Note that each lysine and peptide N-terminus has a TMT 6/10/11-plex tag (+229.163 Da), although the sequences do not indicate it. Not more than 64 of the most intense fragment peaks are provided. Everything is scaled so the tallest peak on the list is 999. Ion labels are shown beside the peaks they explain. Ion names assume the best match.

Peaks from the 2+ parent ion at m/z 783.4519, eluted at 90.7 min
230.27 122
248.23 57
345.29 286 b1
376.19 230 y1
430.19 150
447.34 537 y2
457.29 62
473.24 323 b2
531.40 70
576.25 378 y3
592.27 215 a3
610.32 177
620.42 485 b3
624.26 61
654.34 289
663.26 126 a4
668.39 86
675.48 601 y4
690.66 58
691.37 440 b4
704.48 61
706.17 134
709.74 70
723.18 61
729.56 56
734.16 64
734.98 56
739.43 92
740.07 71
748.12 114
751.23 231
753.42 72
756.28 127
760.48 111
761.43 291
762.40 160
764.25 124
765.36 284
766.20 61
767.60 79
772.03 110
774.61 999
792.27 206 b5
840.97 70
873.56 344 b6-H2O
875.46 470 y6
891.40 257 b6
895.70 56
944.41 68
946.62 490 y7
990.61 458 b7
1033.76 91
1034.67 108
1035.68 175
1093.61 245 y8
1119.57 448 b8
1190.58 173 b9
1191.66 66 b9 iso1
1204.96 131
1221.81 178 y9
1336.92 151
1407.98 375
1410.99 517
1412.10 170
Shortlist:
1. DQFATVVEAK [high, 99%]
Calculated mass: 1564.8867 Da
Error: +1.7 ppm
Intensity explained: 52%
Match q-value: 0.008
Protein match: Very long-chain specific acyl-CoA dehydrogenase, mitochondrial (Acadvl, P50544)
Position in protein: 542-551
Neutral mass: 1564.889 Da
Termini: one end was not made by the enzyme
Residues the ladder does not order: none

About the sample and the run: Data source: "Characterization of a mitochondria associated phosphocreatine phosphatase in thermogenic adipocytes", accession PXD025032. Sample origin: Mus musculus. Peptides were produced with trypsin as the protease. Measured on Orbitrap Fusion Lumos (CID). Fragment m/z values are accurate only to about 0.5.